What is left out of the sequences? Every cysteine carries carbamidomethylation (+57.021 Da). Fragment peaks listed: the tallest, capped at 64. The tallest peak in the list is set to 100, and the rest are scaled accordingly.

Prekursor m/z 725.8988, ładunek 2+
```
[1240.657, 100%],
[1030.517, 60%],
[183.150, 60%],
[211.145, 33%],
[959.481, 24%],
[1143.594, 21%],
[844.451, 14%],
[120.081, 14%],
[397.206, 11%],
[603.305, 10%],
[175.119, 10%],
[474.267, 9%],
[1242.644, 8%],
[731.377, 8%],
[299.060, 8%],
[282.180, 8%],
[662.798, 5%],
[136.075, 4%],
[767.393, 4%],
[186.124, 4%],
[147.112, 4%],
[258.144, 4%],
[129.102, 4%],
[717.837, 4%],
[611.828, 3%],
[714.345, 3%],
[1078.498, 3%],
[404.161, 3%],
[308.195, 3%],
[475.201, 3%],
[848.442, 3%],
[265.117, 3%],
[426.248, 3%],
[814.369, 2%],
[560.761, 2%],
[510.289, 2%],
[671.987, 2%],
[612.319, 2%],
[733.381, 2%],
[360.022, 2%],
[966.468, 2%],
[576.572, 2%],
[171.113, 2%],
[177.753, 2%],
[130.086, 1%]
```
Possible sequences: {"PLPLADLQEAQQK": 0.99}
PTMs: none
Precursor error: +0.2 ppm
Share of listed intensity explained: 80%
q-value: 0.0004
Explained peaks: 129.102 (y1-H2O+), 130.086 (y1-NH3+), 147.112 (y1+), 183.150 (a2+), 211.145 (b2+), 258.144 (y2-NH3+), 282.180 (int(PLA)), 308.195 (b3+), 397.206 (int(PLAD)), 474.267 (y4+), 510.289 (int(PLADL)), 603.305 (y5+), 611.828 (y11-H2O++), 612.319 (y11-NH3++), 714.345 (y6-NH3+), 731.377 (y6+), 844.451 (y7+), 959.481 (y8+), 1030.517 (y9+), 1143.594 (y10+), 1240.657 (y11+)

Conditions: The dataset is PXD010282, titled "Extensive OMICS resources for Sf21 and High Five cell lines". Organisms in this study: Spodoptera frugiperda and Trichoplusia ni. Recorded for this sample: strain: High Five; material: cells; extract: tryptic peptides, high pH reversed-phase prefractionated; method: MaxQuant Andromeda peak list, HCD FTMS. Cleaved with trypsin. Fragments with a clear isotope pattern were recalculated as singly charged ions.